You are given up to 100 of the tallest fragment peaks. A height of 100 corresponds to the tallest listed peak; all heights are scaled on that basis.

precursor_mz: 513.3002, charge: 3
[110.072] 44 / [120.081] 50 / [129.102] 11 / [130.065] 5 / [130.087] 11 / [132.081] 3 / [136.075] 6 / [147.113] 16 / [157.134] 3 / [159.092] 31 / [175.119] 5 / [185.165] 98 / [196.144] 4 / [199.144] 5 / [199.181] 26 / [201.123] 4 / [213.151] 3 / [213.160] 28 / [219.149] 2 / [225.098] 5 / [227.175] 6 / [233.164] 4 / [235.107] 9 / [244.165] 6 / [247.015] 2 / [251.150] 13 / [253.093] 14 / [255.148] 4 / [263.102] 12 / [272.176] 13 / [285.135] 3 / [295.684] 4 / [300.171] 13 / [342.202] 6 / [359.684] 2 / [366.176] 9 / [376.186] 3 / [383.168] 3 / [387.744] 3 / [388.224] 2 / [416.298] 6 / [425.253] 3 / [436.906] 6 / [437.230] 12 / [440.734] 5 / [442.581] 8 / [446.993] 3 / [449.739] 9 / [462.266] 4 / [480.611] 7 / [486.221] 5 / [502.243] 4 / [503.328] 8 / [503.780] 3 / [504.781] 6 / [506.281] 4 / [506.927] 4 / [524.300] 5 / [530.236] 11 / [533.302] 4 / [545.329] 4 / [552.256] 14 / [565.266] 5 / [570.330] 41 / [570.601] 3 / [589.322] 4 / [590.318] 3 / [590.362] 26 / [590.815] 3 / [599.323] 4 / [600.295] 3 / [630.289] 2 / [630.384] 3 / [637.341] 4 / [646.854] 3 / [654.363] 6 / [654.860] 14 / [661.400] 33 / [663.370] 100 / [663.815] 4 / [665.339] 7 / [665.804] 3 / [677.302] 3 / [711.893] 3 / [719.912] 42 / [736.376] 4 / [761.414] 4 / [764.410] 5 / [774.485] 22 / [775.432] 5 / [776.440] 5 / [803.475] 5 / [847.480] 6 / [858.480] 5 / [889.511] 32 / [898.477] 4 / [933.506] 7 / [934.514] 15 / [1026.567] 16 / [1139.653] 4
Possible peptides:
- VLWLHDIASSIRK	near certain, 99%
Formula: C71H116N20O18
Theoretical neutral mass: 1536.8776 Da
Precursor error: +0.7 ppm
Intensity explained: 65%
Cleavages seen: 11 of 12
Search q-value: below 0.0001
Precursor neutral mass: 1536.879 Da
Order not shown by the fragments: I11-R12
Peak labels: 110.07: imm H, 129.10: y1-18, 130.09: y1-17, 147.11: y1, 159.09: imm W, 185.17: a2, 201.12: internal SI, 213.16: b2, 251.15: internal LH, 253.09: internal HD, 272.18: internal LW-28, 295.68: y5(2+), 300.17: internal LW, 366.18: internal LHD, 387.74: y7(2+), 416.30: y3, 437.23: internal WLH, 442.58: y11(3+), 503.33: y4, 504.78: y9-18(2+), 552.26: internal WLHD, 570.33: y10(2+), 590.36: y5, 654.36: y11-18(2+), 654.86: y11-17(2+), 661.40: y6, 663.37: y11(2+), 719.91: y12(2+), 764.41: b6, 774.49: y7, 889.51: y8, 1026.57: y9, 1139.65: y10
Apparently also in the isolation window: HSTGFFSNLHFIK [z=3] - 225.10: b2, 383.17: b4, 530.24: b5, 677.30: b6, 858.48: y7

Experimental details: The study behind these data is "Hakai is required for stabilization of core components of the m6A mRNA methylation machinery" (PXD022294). Species of origin: Drosophila melanogaster. Sample details: strain: S2R+; material: cells; genotype: control knockdown (lacZ dsRNA). The protein sample was treated with trypsin for digestion. Which instrument and fragmentation? Q Exactive Plus and HCD.